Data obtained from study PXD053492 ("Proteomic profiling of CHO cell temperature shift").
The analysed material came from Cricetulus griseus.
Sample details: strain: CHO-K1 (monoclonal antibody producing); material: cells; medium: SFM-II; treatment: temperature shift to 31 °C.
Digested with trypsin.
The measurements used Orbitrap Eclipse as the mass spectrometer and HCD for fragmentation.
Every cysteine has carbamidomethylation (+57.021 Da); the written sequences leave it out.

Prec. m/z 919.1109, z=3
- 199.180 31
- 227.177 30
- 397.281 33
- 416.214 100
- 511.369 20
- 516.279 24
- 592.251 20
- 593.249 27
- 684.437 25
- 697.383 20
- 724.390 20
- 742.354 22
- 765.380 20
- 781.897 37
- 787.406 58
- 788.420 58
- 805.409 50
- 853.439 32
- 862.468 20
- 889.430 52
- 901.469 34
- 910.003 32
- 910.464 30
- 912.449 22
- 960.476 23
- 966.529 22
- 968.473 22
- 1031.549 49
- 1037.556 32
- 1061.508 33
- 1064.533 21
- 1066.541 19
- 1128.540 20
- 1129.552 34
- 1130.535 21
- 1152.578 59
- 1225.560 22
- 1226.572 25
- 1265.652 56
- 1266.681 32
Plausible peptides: no confident match